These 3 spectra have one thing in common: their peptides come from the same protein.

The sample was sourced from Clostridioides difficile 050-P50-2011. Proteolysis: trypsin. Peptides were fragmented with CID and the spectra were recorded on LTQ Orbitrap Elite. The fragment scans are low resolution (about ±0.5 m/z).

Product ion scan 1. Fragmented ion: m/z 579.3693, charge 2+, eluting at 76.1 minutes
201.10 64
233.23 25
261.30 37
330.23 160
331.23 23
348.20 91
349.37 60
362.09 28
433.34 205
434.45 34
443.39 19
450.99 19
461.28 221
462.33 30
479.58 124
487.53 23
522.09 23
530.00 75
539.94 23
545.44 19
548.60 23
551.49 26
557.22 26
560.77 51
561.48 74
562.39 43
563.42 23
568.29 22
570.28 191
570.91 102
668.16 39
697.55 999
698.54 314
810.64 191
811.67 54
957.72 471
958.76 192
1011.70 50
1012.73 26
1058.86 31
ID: VTFLPLNIIK - 99%
Peak labels: {"697.55": "y6", "957.72": "y8", "698.54": "y6 M+1", "461.28": "b4", "433.34": "a4", "958.76": "y8 M+1", "570.28": "precursor-H2O^2+", "810.64": "y7", "330.23": "b3-H2O", "479.58": "y8^2+", "348.20": "b3", "530.00": "y9^2+", "201.10": "b2", "811.67": "y7 M+1", "1011.70": "b9", "1058.86": "y9", "462.33": "b4 M+1", "1012.73": "b9 M+1", "487.53": "y4", "443.39": "b4-H2O"}

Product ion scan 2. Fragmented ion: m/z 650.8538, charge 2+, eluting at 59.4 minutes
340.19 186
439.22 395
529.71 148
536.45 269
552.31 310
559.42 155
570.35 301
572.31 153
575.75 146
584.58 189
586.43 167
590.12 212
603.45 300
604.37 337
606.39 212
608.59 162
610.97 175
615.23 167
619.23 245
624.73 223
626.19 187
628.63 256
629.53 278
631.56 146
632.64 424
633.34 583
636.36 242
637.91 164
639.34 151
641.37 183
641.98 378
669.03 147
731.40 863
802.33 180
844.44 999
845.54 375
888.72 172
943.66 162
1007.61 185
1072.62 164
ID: EVEVLQDVIEK - 99%
Peak labels: {"844.44": "y7", "731.40": "y6", "439.22": "b4-H2O", "641.98": "precursor-H2O^2+", "845.54": "y7 M+1", "552.31": "b5-H2O", "570.35": "b5", "603.45": "y5", "340.19": "b3-H2O", "1007.61": "b9-H2O", "586.43": "y10^2+ or y5-NH3", "1072.62": "y9", "943.66": "y8"}

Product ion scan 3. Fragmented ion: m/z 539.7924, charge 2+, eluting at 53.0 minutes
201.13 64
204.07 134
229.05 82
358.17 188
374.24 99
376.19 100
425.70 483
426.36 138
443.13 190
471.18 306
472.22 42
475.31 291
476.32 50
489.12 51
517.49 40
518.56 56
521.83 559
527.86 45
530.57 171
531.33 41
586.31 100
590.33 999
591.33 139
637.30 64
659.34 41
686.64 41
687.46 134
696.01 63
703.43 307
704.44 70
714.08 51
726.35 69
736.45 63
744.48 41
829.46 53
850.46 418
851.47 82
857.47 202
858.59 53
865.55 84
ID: EVFLDTGIGK - 99%
Peak labels: {"590.33": "y6", "425.70": "y8^2+", "850.46": "y8", "703.43": "y7", "471.18": "b4-H2O", "475.31": "y5", "857.47": "b8-H2O", "358.17": "b3-H2O", "530.57": "precursor-H2O^2+", "591.33": "y6 M+1", "687.46": "b6-H2O", "204.07": "y2", "586.31": "b5-H2O", "376.19": "b3", "374.24": "y4", "229.05": "b2", "851.47": "y8 M+1", "704.44": "y7 M+1", "201.13": "a2", "858.59": "b8-H2O M+1", "476.32": "y5 M+1", "744.48": "b7-H2O"}

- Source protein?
  Chromosome partition protein Smc (smc, A0AB74R098).

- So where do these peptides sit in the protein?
  EVFLDTGIGK (126-135), EVEVLQDVIEK (275-285), VTFLPLNIIK (574-583).

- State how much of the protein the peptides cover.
  Of 1184 residues, they cover 31 (3%).